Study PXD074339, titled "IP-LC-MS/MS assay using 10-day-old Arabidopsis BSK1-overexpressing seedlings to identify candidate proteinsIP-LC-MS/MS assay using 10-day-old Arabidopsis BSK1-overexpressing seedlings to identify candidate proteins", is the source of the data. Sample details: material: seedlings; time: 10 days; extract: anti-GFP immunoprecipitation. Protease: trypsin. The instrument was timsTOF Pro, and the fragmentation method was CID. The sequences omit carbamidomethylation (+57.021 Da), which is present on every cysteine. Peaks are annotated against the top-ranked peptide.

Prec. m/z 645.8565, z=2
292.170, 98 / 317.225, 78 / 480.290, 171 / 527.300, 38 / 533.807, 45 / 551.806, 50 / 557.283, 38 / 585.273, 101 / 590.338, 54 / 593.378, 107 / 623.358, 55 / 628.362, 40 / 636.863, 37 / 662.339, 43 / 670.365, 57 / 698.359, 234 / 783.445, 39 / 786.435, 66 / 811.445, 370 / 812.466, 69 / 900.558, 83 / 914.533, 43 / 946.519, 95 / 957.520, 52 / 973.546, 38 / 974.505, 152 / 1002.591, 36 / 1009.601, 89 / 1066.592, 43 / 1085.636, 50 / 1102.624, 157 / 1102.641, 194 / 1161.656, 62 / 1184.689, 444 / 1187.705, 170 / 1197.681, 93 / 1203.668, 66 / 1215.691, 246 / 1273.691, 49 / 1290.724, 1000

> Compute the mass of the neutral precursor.
Evaluating 2 × (m/z − 1.00728) gives 1289.698 Da.

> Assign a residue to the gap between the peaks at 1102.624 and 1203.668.
Observed 101.044, residue mass 101.048, matched to threonine (T).

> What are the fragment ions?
{"y3 +KLG": 317.225, "y4 +Y": 480.290, "y5 +I": 593.378, "y8 +GHL": 900.558, "y10 +TT": 1102.624, "y11 +T": 1203.668, "b6": 585.273, "b7 +L": 698.359, "b8 +I": 811.445, "b9 +Y": 974.505, "b10²⁺ +K": 551.806, "b11 +L": 1215.691, "y10-NH3": 1085.636, "b11-H2O": 1197.681, "a7": 670.365, "a8": 783.445, "a9": 946.519, "precursor-H2O²⁺": 636.863, "precursor": 1290.724}

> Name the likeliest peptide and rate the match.
STTTGHLIYKLG
Confidence in the match: firm